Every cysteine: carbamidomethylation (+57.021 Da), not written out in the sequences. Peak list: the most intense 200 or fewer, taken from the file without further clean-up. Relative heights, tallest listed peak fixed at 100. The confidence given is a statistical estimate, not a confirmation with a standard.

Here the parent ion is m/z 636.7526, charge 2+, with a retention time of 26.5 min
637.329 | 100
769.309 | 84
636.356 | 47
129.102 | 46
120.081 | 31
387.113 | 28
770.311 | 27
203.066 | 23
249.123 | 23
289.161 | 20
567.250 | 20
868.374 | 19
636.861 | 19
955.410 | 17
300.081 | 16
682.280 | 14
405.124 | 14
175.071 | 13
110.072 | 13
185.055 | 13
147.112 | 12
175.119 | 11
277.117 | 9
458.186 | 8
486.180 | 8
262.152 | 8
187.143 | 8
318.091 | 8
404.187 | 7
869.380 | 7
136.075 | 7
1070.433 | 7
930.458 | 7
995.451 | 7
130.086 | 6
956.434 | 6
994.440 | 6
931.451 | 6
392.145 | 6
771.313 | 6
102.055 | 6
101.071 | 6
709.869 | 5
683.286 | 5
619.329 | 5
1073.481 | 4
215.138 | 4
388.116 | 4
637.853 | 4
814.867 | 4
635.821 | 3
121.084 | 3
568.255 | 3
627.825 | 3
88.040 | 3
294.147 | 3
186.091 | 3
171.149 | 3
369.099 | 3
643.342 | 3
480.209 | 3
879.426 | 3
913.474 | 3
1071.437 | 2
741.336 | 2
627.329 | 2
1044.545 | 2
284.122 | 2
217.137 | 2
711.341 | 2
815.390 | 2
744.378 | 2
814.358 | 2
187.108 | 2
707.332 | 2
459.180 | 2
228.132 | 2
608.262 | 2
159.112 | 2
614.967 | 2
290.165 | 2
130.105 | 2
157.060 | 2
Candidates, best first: {"DSDSVSDYDGGR": "99%"}
Modifications: none
Calculated mass: 1271.4902 Da
Precursor error: +0.3 ppm
Matched intensity: 45%
Backbone bonds with an ion: 9 of 11
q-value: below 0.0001
From protein: Protein disulfide-isomerase A6 homolog (100113567, A0A7M7LJ81)
Fragment assignments:
88.04,a1
136.08,Y immonium
159.11,SV-CO internal
175.07,a2
175.12,y1
185.06,b2-H2O
187.11,SV internal
203.07,b2
289.16,y3
290.17,y3 isotope
300.08,b3-H2O
318.09,b3
387.11,b4-H2O
388.12,b4-H2O isotope
404.19,y4
405.12,b4
486.18,b5-H2O
567.25,y5
568.26,y5 isotope
682.28,y6
683.29,y6 isotope
769.31,y7
770.31,y7 isotope
771.31,y7 2nd isotope
868.37,y8
869.38,y8 isotope
955.41,y9
1070.43,y10
1071.44,y10 isotope
Looks chimeric with: FEDATVQADM(ox)K, charge 2, m/z 635.78; its peaks: y1 147.11, b2 277.12, y2 294.15, b3 392.15, y4 480.21, y6 707.33, y8 879.43

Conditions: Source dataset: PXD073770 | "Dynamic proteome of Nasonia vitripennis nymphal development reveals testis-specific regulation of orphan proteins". Sample origin: Nasonia vitripennis. The peptides come from proteins digested with trypsin. Instrument = Q Exactive HF.